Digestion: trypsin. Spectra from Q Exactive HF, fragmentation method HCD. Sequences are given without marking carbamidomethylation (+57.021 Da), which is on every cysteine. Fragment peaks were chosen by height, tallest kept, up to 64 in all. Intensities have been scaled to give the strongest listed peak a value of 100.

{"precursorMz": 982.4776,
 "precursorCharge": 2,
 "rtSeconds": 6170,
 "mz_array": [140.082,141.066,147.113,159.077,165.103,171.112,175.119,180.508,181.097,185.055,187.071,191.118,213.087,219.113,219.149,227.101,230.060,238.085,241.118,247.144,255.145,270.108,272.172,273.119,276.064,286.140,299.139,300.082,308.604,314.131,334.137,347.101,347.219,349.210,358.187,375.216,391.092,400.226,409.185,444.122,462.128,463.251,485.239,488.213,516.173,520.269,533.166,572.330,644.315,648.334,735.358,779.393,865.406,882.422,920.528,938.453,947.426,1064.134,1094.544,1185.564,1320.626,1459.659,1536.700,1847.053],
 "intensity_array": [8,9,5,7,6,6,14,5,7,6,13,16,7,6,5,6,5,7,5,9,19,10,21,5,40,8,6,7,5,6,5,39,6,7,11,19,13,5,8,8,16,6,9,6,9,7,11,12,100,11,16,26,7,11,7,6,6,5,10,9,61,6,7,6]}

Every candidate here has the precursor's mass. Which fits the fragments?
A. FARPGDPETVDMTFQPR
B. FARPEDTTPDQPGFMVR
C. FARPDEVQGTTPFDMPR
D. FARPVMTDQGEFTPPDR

Option A, FARPGDPETVDMTFQPR. How many b and y ions does each candidate match? 11 for A, 3 for B, 4 for C and 3 for D.

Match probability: 99%
Fragment ions:
* 644.315 = b6
* 1320.626 = y11
* 779.393 = y6
* 272.172 = y2
* 375.216 = b3
* 255.145 = y2-17
* 191.118 = a2
* 175.119 = y1
* 648.334 = y5
* 358.187 = b3-17
* 270.108 = PGD internal
* 1094.544 = y9
* 1185.564 = b11
* 213.087 = DP internal
* 347.219 = a3
* 227.101 = PE internal
* 219.113 = b2
* 400.226 = y3